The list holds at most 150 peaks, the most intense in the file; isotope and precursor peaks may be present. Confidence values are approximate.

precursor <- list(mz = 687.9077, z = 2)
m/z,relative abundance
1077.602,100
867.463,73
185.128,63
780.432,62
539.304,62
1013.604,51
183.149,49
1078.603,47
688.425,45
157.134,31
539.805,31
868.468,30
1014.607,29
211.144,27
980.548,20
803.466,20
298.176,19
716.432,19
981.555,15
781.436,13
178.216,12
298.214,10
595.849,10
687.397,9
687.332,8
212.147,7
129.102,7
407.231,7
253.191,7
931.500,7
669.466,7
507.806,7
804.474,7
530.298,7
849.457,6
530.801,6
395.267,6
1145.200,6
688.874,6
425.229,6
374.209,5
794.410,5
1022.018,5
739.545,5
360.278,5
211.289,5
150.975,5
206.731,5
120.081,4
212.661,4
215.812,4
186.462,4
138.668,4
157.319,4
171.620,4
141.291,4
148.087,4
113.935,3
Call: ALLPLSPYLM[Oxidation]LK [99%]
PTMs: oxidation on M10
Molecular formula: C66H111N13O16S
Theoretical neutral mass: 1373.7992 Da
Precursor error: +1.2 ppm
Explained intensity: 82%
Cleavages seen: 6 of 11
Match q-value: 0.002
Organism: Homo sapiens
Explained peaks:
y1-H2O 129.102
a2 157.134
internal LP-CO 183.149
b2 185.128
internal LP 211.144
internal LP M+1 212.147
internal PLS 298.176
b3 298.214
internal PYL 374.209
b4 395.267
y3 407.231
y7-H2O²⁺ 425.229
y9-H2O²⁺ 530.298
y9-H2O²⁺ M+1 530.801
y9²⁺ 539.304
y9²⁺ M+1 539.805
y10²⁺ 595.849
y6-CH4SO 716.432
y6 780.432
y6 M+1 781.436
y7-CH4SO 803.466
y7-CH4SO M+1 804.474
y7-H2O 849.457
y7 867.463
y7 M+1 868.468
y8 980.548
y8 M+1 981.555
y9-CH4SO 1013.604
y9-CH4SO M+1 1014.607
y9 1077.602
y9 M+1 1078.603

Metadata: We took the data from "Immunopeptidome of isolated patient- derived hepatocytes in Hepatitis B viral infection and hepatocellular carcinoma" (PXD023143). Sample: Homo sapiens. Sample conditions: extract: HLA-I bound peptides (immunoprecipitation). Measurement was carried out with no protease digestion. The measurements used Orbitrap Fusion Lumos as the mass spectrometer and HCD for fragmentation.